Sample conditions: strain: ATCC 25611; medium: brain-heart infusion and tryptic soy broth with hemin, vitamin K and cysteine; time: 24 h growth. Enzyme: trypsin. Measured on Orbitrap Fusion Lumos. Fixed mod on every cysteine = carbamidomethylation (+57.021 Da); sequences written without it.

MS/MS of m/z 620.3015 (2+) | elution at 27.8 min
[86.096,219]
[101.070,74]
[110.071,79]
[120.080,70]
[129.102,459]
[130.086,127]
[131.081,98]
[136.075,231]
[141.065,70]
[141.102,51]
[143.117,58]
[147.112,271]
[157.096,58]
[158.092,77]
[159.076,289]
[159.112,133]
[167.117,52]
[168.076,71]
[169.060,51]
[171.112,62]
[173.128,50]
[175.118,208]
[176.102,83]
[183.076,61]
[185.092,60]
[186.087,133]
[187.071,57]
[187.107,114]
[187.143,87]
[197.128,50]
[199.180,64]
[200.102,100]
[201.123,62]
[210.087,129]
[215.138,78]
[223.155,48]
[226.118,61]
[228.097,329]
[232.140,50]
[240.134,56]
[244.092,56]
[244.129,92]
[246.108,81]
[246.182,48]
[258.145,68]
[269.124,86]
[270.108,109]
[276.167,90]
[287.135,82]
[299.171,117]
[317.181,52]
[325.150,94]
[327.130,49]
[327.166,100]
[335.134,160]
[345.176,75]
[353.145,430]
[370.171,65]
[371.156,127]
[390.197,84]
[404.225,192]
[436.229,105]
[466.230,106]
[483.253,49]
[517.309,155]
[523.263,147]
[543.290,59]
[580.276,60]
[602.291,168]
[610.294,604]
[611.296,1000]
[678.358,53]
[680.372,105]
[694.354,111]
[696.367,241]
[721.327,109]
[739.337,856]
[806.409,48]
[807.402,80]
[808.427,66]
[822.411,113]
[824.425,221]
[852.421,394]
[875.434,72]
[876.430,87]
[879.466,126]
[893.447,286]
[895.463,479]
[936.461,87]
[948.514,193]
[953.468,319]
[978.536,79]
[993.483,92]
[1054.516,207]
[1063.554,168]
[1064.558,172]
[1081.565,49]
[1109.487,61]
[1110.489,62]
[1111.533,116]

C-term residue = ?
Arginine [R].

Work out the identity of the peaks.
y1 +R: 175.118
y2 +G: 232.140
y4 +GF: 436.229
y5 +S: 523.263
y6 +S: 610.294
y7 +E: 739.337
y7++: 370.171
y8 +L: 852.421
y9 +T: 953.468
y10 +T: 1054.516
y11 +G: 1111.533
b2 +QG: 186.087
b3 +T: 287.135
y7-H2O: 721.327
b2-H2O: 168.076
b2-NH3: 169.060
b3-H2O: 269.124
b3-NH3: 270.108
b4-NH3: 371.156
b5-H2O: 483.253
a1: 101.070
a2: 158.092
p-H2O++: 611.296
imm. L/I: 86.096
imm. F: 120.080

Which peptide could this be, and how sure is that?
QGTTLESSGFGR [99%]

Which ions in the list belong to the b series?
b2 and b3.

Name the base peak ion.
Peak m/z 611.296 -> p-H2O++: the whole peptide after loss of water.